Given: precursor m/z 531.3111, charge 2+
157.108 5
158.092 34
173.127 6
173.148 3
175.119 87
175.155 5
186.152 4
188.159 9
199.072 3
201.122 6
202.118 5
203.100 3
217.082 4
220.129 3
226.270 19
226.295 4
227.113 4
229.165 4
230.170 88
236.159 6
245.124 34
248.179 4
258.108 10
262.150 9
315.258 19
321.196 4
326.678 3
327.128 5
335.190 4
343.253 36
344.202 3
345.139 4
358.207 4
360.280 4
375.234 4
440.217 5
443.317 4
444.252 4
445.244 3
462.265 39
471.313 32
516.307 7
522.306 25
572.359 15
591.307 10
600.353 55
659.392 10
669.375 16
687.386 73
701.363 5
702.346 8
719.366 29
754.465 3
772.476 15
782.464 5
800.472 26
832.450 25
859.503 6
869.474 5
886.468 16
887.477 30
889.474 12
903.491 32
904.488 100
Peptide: (tmt)-LQESLSR [0.65]; alternatively (tmt)-LQESISR [0.35]
Fragment ions (best match): y1-H2O = 157.108; y1-NH3 = 158.092; int SL-CO = 173.127; y1 = 175.119; int ES-H2O = 199.072; int SL = 201.122; int ES = 217.082; tag ion = 230.170; y2-NH3 = 245.124; int QE = 258.108; y2 = 262.150; a1 = 315.258; int QES-H2O = 327.128; b1 = 343.253; int QES = 345.139; y3-NH3 = 358.207; y3 = 375.234; a2 = 443.317; y4-H2O = 444.252; y4-NH3 = 445.244; y4 = 462.265; b2 = 471.313; precursor-H2O++ = 522.306; a3 = 572.359; y5 = 591.307; b3 = 600.353; a4 = 659.392; b4-H2O = 669.375; b4 = 687.386; y6-NH3 = 702.346; y6 = 719.366; a5 = 772.476; b5-H2O = 782.464; b5 = 800.472

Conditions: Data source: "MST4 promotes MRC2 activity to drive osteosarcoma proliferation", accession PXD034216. This one is from Homo sapiens. Recorded for this sample: strain: SaOS-2; material: osteosarcoma cells; tmt mix: MST4 overexpression and empty vector control, three replicates each. For digestion, trypsin was used. How were the spectra acquired? On Orbitrap Fusion, using HCD.